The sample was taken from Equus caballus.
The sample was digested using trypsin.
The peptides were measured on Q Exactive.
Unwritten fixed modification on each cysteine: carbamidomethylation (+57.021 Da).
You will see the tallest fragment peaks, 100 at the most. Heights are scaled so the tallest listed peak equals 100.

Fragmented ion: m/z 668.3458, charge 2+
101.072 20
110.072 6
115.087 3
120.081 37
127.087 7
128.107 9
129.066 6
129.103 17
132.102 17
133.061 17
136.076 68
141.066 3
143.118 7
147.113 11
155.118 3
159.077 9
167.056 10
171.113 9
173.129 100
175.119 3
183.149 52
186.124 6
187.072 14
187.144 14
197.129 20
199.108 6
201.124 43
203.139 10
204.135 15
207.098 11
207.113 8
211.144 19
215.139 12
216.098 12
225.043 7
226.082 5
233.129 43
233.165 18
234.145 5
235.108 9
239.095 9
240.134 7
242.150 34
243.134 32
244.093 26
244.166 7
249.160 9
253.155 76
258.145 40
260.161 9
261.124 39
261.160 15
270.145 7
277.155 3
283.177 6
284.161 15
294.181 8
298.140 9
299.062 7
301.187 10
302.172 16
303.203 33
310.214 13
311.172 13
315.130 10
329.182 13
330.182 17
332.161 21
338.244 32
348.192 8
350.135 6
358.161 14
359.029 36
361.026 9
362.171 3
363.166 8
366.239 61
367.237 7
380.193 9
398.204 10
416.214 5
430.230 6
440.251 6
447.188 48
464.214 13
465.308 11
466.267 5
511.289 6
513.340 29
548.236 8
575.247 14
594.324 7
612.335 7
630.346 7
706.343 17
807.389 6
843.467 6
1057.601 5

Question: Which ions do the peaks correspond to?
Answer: Imm-Q 101.072 | y1 132.102 | Imm-Y 136.076 | a2 173.129 | b2 201.124 | GAS internal 216.098 | b3-H2O 240.134 | y2-H2O 242.150 | y2-NH3 243.134 | b3 258.145 | y2 260.161 | SLT-H2O internal 284.161 | a4 301.187 | SLT internal 302.172 | b4-H2O 311.172 | ADQ internal 315.130 | b4 329.182 | PYA internal 332.161 | YAD internal 350.135 | y3-NH3 358.161 | TPY internal 362.171 | b5-H2O 398.204 | b5 416.214 | PYAD internal 447.188 | b6-H2O 511.289 | PYADQ internal 575.247 | b7-H2O 612.335 | b7 630.346 | y6 706.343 | y7 807.389

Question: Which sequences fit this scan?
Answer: SLGASLTPYADQL (0.99)

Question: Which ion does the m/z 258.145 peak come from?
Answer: The m/z 258.145 peak is b3, meaning the first 3 residues (SLG), charge 1+.

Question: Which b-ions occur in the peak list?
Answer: b2, b3, b4, b5 and b7.

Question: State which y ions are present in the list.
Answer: y1, y2, y6 and y7.

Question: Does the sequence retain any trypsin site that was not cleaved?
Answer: None were missed.